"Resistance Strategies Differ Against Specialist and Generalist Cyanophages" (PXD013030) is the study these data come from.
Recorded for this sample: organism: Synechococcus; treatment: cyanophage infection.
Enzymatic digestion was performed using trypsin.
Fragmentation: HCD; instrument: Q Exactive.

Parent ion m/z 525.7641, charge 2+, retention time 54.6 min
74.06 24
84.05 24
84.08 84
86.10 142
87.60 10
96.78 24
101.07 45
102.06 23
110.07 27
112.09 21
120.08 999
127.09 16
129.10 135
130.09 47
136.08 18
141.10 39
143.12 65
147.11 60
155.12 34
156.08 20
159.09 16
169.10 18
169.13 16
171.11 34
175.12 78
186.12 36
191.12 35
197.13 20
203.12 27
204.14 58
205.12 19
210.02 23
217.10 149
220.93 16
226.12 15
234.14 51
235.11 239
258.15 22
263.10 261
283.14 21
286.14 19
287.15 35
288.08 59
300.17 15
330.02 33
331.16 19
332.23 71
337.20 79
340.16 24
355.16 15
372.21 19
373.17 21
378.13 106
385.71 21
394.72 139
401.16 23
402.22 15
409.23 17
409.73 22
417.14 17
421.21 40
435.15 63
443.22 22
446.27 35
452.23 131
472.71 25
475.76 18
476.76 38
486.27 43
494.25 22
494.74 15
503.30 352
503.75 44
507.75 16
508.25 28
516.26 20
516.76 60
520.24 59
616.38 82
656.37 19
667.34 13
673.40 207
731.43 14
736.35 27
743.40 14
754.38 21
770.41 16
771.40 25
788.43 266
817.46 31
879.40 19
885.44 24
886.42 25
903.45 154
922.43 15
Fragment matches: 147.11 is y1 +K, 332.23 is y2 +K(+57.02), 446.27 is y3 +N, 503.30 is y4 +G, 616.38 is y5 +L, 673.40 is y6 +G, 337.20 is y6++, 788.43 is y7 +D, 394.72 is y7++, 903.45 is y8 +D, 452.23 is y8++, 263.10 is b2 +FD, 378.13 is b3 +D, 435.15 is b4 +G, 129.10 is y1-H2O, 130.09 is y1-NH3, 486.27 is y4-NH3, 656.37 is y6-NH3, 770.41 is y7-H2O, 771.40 is y7-NH3, 385.71 is y7-H2O++, 885.44 is y8-H2O, 886.42 is y8-NH3, 443.22 is y8-H2O++, 417.14 is b4-H2O, 235.11 is a2, 516.76 is prec-H2O++, 143.12 is GL-CO internal, 171.11 is GL internal, 286.14 is DGL internal, 288.08 is DDG internal, 300.17 is NK(+57.02) internal, 401.16 is DDGL internal, 84.08 is immonium K-NH3, 86.10 is immonium L/I, 120.08 is immonium F
Putative IDs:
#1 FDDGLGNK(+57.02)K (prob. 75%)